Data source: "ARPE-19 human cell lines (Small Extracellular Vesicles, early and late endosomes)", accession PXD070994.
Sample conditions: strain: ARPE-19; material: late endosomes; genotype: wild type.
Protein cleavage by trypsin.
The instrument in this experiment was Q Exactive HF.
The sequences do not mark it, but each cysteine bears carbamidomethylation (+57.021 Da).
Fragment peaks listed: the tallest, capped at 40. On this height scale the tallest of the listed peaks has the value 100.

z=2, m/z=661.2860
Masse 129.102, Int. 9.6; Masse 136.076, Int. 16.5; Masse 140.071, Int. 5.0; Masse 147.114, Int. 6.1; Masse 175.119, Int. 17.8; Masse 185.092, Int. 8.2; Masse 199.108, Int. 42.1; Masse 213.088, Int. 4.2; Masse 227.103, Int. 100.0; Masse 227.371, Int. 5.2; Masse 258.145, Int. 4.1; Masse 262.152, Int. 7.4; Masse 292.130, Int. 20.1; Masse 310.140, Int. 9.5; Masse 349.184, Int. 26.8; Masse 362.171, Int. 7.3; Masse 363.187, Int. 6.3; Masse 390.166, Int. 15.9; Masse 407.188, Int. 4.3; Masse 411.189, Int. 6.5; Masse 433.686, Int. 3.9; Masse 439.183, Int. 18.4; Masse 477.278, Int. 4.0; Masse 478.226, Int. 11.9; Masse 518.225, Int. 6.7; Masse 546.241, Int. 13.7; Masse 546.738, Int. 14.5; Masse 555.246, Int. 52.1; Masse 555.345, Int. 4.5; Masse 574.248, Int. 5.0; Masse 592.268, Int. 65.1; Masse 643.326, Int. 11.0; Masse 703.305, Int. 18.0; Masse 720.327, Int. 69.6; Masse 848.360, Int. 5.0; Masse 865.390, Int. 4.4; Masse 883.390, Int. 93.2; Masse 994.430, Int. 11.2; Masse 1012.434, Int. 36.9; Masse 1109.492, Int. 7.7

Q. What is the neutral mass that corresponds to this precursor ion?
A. Evaluating 2 × (m/z − 1.00728) gives 1320.557 Da.

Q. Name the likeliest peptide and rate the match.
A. [-17.0265]-QTPEYQNESSR, probability 99%

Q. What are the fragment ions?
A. PE internal = 227.103; y7 = 883.390; y6 = 720.327; y5 = 592.268; y9 2+ = 555.246; TP internal = 199.108; y8 = 1012.434; y3 = 349.184; b3-H2O = 292.130; b4 = 439.183; y6-NH3 = 703.305; y1 = 175.119; imm(Y) = 136.076; PEY internal = 390.166; y9-NH3 2+ = 546.738; y9-H2O 2+ = 546.241; y4 = 478.226; y8-H2O = 994.430; b3 = 310.140; a2 = 185.092; y9 = 1109.492; y2 = 262.152; PEYQ internal = 518.225; a4 = 411.189; b2 = 213.088; y7-NH3 2+ = 433.686

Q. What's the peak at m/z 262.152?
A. That's y2 at m/z 262.152, in other words the last 2 residues (SR), charge 1+.